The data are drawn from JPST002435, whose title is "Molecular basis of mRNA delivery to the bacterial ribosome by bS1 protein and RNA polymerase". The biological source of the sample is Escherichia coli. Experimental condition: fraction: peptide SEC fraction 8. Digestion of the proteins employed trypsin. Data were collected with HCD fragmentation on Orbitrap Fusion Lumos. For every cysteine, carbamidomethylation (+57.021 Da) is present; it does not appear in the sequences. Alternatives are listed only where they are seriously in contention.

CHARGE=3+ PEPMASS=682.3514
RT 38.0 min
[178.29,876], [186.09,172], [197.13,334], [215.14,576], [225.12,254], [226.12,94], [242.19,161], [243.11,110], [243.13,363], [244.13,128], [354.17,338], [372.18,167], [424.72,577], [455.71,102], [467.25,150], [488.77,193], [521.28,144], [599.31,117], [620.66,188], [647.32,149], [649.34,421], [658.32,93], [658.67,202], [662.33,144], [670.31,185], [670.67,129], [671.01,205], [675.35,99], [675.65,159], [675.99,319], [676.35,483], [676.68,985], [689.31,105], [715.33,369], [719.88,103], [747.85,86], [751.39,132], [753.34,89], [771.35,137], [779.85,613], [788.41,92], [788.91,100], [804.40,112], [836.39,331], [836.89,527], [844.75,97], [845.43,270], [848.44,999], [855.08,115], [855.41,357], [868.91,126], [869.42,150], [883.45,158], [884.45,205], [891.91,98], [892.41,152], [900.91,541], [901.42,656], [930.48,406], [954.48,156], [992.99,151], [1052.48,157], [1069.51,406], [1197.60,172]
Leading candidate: ANGLNHYLADKPTVMAAMK, 99%
Modified residues: none
Chemical formula: C89H145N25O26S2
Calculated monoisotopic mass: 2044.0234 Da
Precursor mass error: +4.4 ppm
Bond coverage: 12 of 18
Protein: 7-cyano-7-deazaguanine synthase (queC, Q8XE52)
Order taken from the database: Y7-L8, T13-A17, M18-K19
Matched peaks:
[178.29,876] = unknown, [186.09,172] = b2, [197.13,334] = unknown, [215.14,576] = unknown, [225.12,254] = unknown, [226.12,94] = unknown, [242.19,161] = unknown, [243.11,110] = b3, [243.13,363] = unknown, [244.13,128] = unknown, [354.17,338] = unknown, [372.18,167] = unknown, [424.72,577] = y8^2, [455.71,102] = unknown, [467.25,150] = unknown, [488.77,193] = y9^2, [521.28,144] = unknown, [599.31,117] = b11^2, [620.66,188] = y17^3, [647.32,149] = unknown, [649.34,421] = unknown, [658.32,93] = unknown, [658.67,202] = y18^3, [662.33,144] = unknown, [670.31,185] = unknown, [670.67,129] = unknown, [671.01,205] = unknown, [675.35,99] = unknown, [675.65,159] = unknown, [675.99,319] = unknown, [676.35,483] = prec-H2O^3, [676.68,985] = prec-NH3^3, [689.31,105] = unknown, [715.33,369] = unknown, [719.88,103] = y13^2, [747.85,86] = unknown, [751.39,132] = y7, [753.34,89] = b7-NH3, [771.35,137] = unknown, [779.85,613] = unknown, [788.41,92] = y14^2, [788.91,100] = y14^2 13C, [804.40,112] = unknown, [836.39,331] = unknown, [836.89,527] = unknown, [844.75,97] = unknown, [845.43,270] = y15^2, [848.44,999] = y8, [855.08,115] = unknown, [855.41,357] = unknown, [868.91,126] = unknown, [869.42,150] = unknown, [883.45,158] = b8, [884.45,205] = b17^2, [891.91,98] = unknown, [892.41,152] = unknown, [900.91,541] = unknown, [901.42,656] = unknown, [930.48,406] = y17^2, [954.48,156] = b9, [992.99,151] = unknown, [1052.48,157] = b10-NH3, [1069.51,406] = b10, [1197.60,172] = b11